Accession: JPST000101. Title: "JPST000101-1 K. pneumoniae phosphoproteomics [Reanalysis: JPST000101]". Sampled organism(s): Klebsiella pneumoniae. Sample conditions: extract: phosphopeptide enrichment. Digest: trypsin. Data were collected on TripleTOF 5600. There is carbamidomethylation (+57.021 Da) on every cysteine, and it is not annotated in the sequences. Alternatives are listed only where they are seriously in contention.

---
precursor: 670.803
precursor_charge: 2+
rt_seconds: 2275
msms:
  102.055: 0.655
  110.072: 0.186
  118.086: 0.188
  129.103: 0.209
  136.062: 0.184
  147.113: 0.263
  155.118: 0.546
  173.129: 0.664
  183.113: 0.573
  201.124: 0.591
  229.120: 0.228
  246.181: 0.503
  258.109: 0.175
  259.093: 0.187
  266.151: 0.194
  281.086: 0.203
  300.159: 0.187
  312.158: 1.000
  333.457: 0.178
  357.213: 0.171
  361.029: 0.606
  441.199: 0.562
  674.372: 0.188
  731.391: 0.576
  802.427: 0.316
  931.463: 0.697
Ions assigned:
147.113: y1
246.181: y2
674.372: y6
731.391: y7
802.427: y8
931.463: y9
281.086: b2
129.103: y1-H2O
357.213: y3-H2O
183.113: b2-H3PO4
312.158: b3-H3PO4
441.199: b4-H3PO4
201.124: int EV-CO
229.120: int EV
258.109: int EAG
259.093: int EE
102.055: imm(E)
Suggested sequence: S(ph)LEEAGAEVEVK
Confidence: 99%
Mods: phosphorylation on S1 | Calculated monoisotopic mass: 1339.5908 Da | Explained intensity: 71% | Bonds covered: 7 of 11 | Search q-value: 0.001 | Protein match: Large ribosomal subunit protein bL12 (rplL, A6TGN9) | Position in protein: 110-121 | Precursor neutral mass: 1339.591 Da | Stretches of unproven order: S1-L2, A7-E10